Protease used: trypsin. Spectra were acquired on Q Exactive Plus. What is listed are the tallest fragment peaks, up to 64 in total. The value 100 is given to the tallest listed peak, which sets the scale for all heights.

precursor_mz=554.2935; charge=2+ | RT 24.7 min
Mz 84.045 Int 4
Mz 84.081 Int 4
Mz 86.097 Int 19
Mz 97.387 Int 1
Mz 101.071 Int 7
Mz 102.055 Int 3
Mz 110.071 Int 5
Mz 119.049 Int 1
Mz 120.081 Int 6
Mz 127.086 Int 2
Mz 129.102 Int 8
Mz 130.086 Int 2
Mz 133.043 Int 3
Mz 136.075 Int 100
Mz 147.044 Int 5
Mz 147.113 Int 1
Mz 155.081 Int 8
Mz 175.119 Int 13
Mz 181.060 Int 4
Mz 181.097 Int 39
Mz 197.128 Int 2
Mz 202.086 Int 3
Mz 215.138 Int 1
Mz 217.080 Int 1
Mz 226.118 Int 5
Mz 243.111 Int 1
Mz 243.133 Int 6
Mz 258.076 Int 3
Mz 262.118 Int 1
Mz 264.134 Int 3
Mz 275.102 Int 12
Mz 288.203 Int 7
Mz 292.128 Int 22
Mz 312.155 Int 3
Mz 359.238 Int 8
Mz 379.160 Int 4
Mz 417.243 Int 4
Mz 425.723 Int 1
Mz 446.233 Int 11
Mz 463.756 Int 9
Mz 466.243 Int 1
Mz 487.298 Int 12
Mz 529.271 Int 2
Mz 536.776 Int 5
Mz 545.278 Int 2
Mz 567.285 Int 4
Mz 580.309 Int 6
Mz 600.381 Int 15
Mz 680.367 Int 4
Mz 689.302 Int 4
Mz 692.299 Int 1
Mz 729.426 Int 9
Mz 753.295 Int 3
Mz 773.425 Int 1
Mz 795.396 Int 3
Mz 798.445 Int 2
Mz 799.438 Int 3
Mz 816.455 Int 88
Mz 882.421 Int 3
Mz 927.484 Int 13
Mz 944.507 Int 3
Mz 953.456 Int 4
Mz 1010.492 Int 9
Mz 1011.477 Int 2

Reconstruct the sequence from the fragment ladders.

Precursor at m/z 554.2935 and 2+, hence neutral mass 1106.572 Da.

Take water plus a proton (19.018) as the start and read the y series from the C-terminus:
y1 175.119: +156.101 = R
y2 288.203: +113.084 = L/I
y3 359.238: +71.035 = A
y4 487.298: +128.060 = Q
y5 600.381: +113.083 = L/I
y6 729.426: +129.045 = E
y7 816.455: +87.029 = S
y8 944.507: +128.052 = Q
Remainder from the last y ion to MH+: 163.07 = Y

b ions in order from the N-terminus, measured from a proton (1.007):
b2 292.128: +291.121 = a gap (could be Q + Y, in either order)
b3 379.160: +87.032 = S

Matched to YQSELQALR, 1106.572 Da calc. The mass differences alone cannot distinguish L from I.

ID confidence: 99%
Annotated peaks: 175.119 [y1]; 288.203 [y2]; 359.238 [y3]; 487.298 [y4]; 600.381 [y5]; 729.426 [y6]; 816.455 [y7]; 944.507 [y8]; 292.128 [b2]; 379.160 [b3]; 798.445 [y7-H2O]; 927.484 [y8-NH3]; 463.756 [y8-H2O^2+]; 275.102 [b2-NH3]; 264.134 [a2]; 215.138 [int. EL-CO]; 217.080 [int. SE]; 243.133 [int. EL]; 84.045 [E-H2O immonium]; 86.097 [L/I immonium]; 101.071 [Q immonium]; 102.055 [E immonium]; 136.075 [Y immonium]